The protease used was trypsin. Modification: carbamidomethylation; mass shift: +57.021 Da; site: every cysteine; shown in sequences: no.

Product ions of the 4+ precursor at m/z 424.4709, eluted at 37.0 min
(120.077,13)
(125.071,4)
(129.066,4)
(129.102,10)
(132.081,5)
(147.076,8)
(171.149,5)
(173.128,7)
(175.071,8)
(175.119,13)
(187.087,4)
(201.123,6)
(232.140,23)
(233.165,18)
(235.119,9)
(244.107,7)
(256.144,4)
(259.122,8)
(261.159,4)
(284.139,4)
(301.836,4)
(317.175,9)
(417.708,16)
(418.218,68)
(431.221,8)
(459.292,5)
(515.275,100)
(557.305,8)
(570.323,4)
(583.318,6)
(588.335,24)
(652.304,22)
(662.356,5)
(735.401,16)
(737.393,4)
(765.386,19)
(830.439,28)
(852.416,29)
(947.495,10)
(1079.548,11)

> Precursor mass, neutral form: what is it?
1693.854 Da, where the mass equals 4 times (m/z − 1.00728).

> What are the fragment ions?
175.119: y1 +R, 232.140: y2 +G, 418.218: y3 +W, 515.275: y4 +P, 175.071: b2 +SS, 652.304: b6, 765.386: b7 +I, 852.416: b8 +S, 1079.548: b10 +IN, 417.708: b8-18^2+, 947.495: b9-18, 147.076: a2, 737.393: a7, 173.128: internal-IS-28, 201.123: internal-IS, 235.119: internal-PH, 244.107: internal-WG, 256.144: internal-PW-28, 284.139: internal-PW, 662.356: internal-PHISIN

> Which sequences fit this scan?
SSDKPHISINTPWGR (99%)

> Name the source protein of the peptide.
Acyltransferase MbtK/IucB-like conserved domain-containing protein (SMACR_07440, A0A8S8ZIL9), residues 73 to 87.

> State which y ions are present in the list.
y1, y2, y3 and y4.

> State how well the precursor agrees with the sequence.
The calculated value is m/z 424.4707, and the resulting error is +0.5 ppm.

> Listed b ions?
b2, b6, b7, b8 and b10.